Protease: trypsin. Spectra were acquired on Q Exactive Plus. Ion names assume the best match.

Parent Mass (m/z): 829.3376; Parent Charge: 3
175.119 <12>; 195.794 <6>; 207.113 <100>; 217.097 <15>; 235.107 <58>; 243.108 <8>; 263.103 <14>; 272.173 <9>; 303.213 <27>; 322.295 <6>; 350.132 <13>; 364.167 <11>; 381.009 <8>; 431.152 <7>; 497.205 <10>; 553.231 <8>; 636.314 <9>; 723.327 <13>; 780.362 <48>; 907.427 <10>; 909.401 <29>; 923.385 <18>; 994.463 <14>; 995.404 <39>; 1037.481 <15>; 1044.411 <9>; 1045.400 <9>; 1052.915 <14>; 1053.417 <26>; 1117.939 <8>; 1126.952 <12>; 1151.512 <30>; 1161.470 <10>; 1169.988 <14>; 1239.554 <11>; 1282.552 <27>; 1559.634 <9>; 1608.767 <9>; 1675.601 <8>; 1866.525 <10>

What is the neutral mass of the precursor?
Neutral mass: 2484.991 Da; formula: (m/z − 1.00728) × 3.

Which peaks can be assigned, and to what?
303.213 y2 +RK
636.314 y5 +SMD
780.362 y7 +GS
909.401 y8 +E
1037.481 y9 +Q
1151.512 y10 +N
1282.552 y11 +M
1559.634 y13 +NY
923.385 y16++ +GND
995.404 y18++ +GS
1052.915 y19++ +D
1169.988 y21++ +SF
235.107 b2 +FS
497.205 b4 +FD
1044.411 y19-NH3++
1117.939 y20-NH3++
1161.470 y21-NH3++
217.097 b2-H2O
364.167 b3-H2O
207.113 a2
243.108 internal NQ
263.103 internal FD
350.132 internal SFD
1053.417 y19++ 13C

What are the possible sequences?
FSFDGSGNDNYMNQEGSSMDRK 0.99